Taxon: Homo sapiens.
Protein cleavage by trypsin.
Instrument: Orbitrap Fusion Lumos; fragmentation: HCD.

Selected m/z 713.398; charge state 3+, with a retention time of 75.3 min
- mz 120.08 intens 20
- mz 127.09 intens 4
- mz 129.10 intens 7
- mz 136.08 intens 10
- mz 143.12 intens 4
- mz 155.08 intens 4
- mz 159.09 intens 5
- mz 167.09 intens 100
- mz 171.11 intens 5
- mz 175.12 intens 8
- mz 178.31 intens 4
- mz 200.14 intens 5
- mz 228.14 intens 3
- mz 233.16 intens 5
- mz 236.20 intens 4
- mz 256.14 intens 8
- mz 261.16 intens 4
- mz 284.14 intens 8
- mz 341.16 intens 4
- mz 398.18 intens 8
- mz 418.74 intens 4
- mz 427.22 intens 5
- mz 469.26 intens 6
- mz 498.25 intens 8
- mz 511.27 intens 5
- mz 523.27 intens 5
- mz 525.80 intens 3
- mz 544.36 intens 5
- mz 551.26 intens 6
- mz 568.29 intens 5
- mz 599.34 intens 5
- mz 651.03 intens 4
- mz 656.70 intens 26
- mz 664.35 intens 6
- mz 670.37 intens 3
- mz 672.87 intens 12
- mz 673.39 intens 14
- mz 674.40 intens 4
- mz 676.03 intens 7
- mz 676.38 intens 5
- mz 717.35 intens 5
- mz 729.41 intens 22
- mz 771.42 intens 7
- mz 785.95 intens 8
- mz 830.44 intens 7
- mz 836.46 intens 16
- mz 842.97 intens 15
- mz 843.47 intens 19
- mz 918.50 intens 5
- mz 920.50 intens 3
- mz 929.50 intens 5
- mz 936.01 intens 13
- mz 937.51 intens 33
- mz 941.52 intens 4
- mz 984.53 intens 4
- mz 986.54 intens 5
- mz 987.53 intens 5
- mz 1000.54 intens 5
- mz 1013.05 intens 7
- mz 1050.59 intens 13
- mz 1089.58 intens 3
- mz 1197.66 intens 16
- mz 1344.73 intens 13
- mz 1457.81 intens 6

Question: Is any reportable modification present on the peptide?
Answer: The answer is no.

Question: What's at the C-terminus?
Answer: R, that is, arginine.

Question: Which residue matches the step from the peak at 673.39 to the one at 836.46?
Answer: The distance between the peaks is 163.07, which fits the residue mass of tyrosine (Y), 163.06.

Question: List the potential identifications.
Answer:
1. LGPWNIIFFITYEQLKR, 0.99

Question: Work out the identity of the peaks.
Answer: F immonium 120.08 | int GP-CO 127.09 | Y immonium 136.08 | a2 143.12 | int GP 155.08 | W immonium 159.09 | b2 171.11 | y1 175.12 | y3-NH3 2+ 200.14 | int NI 228.14 | int IF-CO 233.16 | int PW-CO 256.14 | int IF 261.16 | int PW 284.14 | int GPW 341.16 | int PWN 398.18 | y6 2+ 418.74 | y7 2+ 469.26 | y8 2+ 525.80 | y4 544.36 | b5-NH3 551.26 | b5 568.29 | y9 2+ 599.34 | y15 3+ 656.70 | b6-NH3 664.35 | y10 2+ 672.87 | y5 673.39 | y11 2+ 729.41 | int PWNIIF 771.42 | y12 2+ 785.95 | y6 836.46 | y13 2+ 842.97 | y13 2+ M+1 843.47 | y7-NH3 920.50 | y14 2+ 936.01 | y7 937.51 | b8 941.52 | y15 2+ 984.53 | y16 2+ 1013.05 | y8 1050.59 | y9 1197.66 | y10 1344.73 | y11 1457.81